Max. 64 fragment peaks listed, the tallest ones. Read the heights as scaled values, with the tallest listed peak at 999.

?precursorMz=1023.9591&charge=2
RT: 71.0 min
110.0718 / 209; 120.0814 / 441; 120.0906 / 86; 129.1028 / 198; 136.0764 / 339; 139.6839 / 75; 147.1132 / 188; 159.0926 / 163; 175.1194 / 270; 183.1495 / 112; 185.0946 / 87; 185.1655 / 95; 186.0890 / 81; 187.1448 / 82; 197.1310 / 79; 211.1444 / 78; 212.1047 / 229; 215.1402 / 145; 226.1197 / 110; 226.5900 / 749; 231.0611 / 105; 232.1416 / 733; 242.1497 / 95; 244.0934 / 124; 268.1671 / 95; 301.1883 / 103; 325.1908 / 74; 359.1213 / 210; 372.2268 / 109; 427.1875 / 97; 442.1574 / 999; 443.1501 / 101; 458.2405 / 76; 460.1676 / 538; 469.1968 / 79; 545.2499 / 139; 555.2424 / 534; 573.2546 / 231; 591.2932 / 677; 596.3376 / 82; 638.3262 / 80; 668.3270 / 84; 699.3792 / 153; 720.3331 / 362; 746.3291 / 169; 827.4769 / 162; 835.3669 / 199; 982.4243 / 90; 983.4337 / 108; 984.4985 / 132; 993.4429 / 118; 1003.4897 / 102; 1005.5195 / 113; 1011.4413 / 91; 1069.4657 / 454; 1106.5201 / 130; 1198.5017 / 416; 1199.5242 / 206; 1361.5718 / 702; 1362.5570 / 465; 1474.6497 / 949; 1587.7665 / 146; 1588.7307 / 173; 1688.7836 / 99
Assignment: DDQTILYESFDEPFDGR (confidence 99%)
Modifications: none; Elemental formula: C90H127N21O34; Calculated monoisotopic mass: 2045.8854 Da; Precursor mass error: +8.9 ppm; Measured neutral mass: 2045.904 Da; Order not fixed by the main ion series: P13-D15
Peak assignments: [(175.1194, "y1 +R"), (232.1416, "y2 +G"), (591.2932, "y5 +PFD"), (720.3331, "y6 +E"), (835.3669, "y7 +D"), (982.4243, "y8 +F"), (1069.4657, "y9 +S"), (1198.5017, "y10 +E"), (1361.5718, "y11 +Y"), (1474.6497, "y12 +L"), (1688.7836, "y14 +TI"), (231.0611, "b2 +DD"), (359.1213, "b3 +Q"), (460.1676, "b4 +T"), (573.2546, "b5 +I"), (442.1574, "b4-H2O"), (555.2424, "b5-H2O"), (668.3270, "b6-H2O"), (187.1448, "internal TI-CO"), (197.1310, "internal TI-H2O"), (215.1402, "internal TI"), (244.0934, "internal DQ"), (120.0814, "imm F"), (136.0764, "imm Y"), (983.4337, "y8 13C")]

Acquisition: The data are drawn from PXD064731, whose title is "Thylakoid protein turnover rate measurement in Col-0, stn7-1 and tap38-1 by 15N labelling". Organism of origin: Arabidopsis thaliana. Sample conditions: strain: Col-0; genotype: wild type; treatment: 15N metabolic labelling. Digested with trypsin. Acquisition: HCD on Orbitrap Exploris 240.